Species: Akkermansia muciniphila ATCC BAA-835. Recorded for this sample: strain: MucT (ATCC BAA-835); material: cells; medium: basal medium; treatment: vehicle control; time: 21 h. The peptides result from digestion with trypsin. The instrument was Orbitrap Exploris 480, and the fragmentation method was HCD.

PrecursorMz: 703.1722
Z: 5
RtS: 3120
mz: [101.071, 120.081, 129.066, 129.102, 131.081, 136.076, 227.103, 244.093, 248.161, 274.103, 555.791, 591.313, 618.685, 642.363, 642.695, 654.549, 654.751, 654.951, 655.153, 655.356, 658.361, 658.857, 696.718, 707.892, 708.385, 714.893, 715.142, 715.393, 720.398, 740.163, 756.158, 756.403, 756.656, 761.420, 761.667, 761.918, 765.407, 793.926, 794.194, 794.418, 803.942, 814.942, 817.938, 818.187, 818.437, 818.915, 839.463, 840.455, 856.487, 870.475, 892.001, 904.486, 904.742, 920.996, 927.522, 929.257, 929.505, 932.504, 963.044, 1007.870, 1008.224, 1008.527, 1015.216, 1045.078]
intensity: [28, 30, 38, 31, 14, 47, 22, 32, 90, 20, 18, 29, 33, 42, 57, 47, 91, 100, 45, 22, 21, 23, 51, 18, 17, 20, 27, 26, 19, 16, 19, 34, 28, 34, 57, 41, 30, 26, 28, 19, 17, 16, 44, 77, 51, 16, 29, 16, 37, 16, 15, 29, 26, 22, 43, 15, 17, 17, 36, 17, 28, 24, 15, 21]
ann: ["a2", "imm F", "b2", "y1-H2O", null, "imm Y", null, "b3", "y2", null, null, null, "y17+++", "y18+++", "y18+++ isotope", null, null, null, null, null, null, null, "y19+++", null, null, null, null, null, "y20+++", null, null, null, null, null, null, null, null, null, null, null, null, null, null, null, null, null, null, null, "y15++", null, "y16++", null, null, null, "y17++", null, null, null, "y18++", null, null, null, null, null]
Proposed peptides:
1. GADPESVGRLLEEAYAAAPFVRLLGRNQPADTK | probable
Precursor error: +0.8 ppm | Explained intensity: 31% | Backbone bonds with an ion: 9 of 32 | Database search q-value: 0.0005 | Protein match: N-acetyl-gamma-glutamyl-phosphate reductase (argC, B2UKZ6) | Location: 258-290 | Protein's organism: Akkermansia muciniphila | Observed mass: 3510.825 Da | Residues whose order the peaks leave open: G1-A2, P4-E13, P19-D31, T32-K33